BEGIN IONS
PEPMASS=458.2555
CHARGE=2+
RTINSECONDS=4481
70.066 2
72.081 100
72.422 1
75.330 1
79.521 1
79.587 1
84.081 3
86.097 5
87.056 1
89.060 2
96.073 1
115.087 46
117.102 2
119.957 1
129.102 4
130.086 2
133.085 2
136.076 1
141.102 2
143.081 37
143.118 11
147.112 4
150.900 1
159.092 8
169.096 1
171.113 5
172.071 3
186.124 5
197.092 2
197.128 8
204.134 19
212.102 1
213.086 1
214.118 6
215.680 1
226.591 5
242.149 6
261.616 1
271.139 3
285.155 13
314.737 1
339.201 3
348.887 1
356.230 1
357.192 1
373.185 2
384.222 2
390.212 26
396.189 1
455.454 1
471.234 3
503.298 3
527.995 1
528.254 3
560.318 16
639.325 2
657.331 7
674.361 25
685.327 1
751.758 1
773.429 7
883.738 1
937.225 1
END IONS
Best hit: AAVNGLWGK (prob. 99%)
Mods: none | Chemical formula: C42H66N12O11 | Backbone bonds with an ion: 7 of 8 | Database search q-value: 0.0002 | Stretches of unproven order: none
Assigned peaks:
147.112	y1 +K
204.134	y2 +G
390.212	y3 +W
503.298	y4 +L
560.318	y5 +G
674.361	y6 +N
773.429	y7 +V
143.081	b2 +AA
242.149	b3 +V
129.102	y1-H2O
130.086	y1-NH3
186.124	y2-H2O
373.185	y3-NH3
657.331	y6-NH3
396.189	b5-NH3
115.087	a2
143.118	AV-CO internal
171.113	AV internal
172.071	NG internal
214.118	VN internal
271.139	VNG internal
285.155	AVN internal
357.192	GLW internal
384.222	VNGL internal
471.234	NGLW internal
72.081	immonium V
84.081	immonium K-NH3
86.097	immonium L/I
87.056	immonium N
159.092	immonium W

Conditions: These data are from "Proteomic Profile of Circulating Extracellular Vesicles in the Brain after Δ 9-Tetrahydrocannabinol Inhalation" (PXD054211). The biological source of the sample is Rattus norvegicus. Experimental condition: strain: Wistar; material: cerebrospinal fluid extracellular vesicles; extract: size-exclusion EV isolation, RIPA lysis, tryptic digest. Protease: trypsin. What were the spectra measured on? Q Exactive HF-X.